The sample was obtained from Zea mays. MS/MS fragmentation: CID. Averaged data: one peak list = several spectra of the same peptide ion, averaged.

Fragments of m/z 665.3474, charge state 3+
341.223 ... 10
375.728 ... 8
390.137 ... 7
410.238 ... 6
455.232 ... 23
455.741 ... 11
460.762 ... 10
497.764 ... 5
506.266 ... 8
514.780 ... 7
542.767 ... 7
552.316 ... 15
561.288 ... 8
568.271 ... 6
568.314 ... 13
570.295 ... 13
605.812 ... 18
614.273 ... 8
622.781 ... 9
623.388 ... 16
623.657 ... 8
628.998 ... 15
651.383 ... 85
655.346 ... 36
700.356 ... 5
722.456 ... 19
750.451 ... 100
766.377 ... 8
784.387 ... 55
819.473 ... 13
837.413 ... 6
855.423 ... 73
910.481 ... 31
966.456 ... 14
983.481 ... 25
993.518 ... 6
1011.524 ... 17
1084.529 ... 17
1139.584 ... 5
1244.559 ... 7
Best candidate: ALRPGGVVC(cam)TQAESIWLH
Est. probability: 0.99
PTMs: carbamidomethylation on C9 | Chemical formula: C88H140N26O25S | Monoisotopic mass: 1993.0204 Da | Matched intensity: 91% | Cleavages seen: 11 of 17 | Order not shown by the fragments: A1-R3, P4-G6, W16-H18
Assignments:
  750.451 b8
  651.383 b7
  855.423 y7
  784.387 y6
  655.346 y5
  910.481 b9
  983.481 y8
  455.232 y3
  722.456 a8
  605.812 b12^2
  1084.529 y9
  1011.524 b10
  623.388 a7
  552.316 b6
  966.456 y8-NH3
  570.295 b11^2
  568.314 y4
  455.741 b9^2
  341.223 b3
  622.781 y10^2
  506.266 b10^2
  375.728 b8^2
  766.377 y6-H2O
  614.273 y10-NH3^2
  561.288 b11-H2O^2
  390.137 int. C(cam)TQ
  542.767 y9^2
  1244.559 y10
  993.518 b10-H2O
  410.238 int. PGGVV
  837.413 y7-H2O
  1139.584 b11